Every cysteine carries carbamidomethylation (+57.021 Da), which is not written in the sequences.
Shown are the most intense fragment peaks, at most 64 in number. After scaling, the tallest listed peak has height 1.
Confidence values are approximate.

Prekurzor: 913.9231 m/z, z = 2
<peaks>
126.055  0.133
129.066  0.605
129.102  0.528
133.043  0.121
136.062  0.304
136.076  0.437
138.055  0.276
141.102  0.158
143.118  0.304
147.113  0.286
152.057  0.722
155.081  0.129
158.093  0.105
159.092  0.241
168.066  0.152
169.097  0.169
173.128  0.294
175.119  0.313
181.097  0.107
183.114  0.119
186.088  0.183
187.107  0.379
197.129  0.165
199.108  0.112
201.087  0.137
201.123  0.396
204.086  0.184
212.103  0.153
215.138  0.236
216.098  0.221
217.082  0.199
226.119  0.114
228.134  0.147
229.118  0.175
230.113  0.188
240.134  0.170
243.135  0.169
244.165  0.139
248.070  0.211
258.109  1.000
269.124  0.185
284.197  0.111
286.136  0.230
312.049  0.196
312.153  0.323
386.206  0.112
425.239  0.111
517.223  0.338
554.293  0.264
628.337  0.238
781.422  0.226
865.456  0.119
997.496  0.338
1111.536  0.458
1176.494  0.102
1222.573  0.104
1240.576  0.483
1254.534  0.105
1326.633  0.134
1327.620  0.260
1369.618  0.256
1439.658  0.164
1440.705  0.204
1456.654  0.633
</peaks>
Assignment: GAELSEENSEGGLHVDLA (prob. 99%)
Modifications: none | Intensity explained: 30% | Protein's organism: Mus musculus | Observed mass: 1825.832 Da
Fragment matches: 129.066 = b_2, 228.134 = GGL internal, 230.113 = a_3, 258.109 = b_3, 554.293 = y_5, 781.422 = y_8, 997.496 = y_10, 1111.536 = y_11, 1222.573 = y_12-H2O, 1240.576 = y_12, 1369.618 = y_13, 1456.654 = y_14

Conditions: Derived from Mus musculus. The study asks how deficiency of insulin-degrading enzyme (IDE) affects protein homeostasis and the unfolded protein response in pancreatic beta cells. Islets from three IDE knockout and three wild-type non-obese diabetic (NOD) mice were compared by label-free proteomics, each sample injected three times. Sample conditions: strain: NOD; material: pancreatic islets. Protein digestion was performed with trypsin. Instrument used: timsTOF. Fragments with a clear isotope pattern were recalculated as singly charged ions.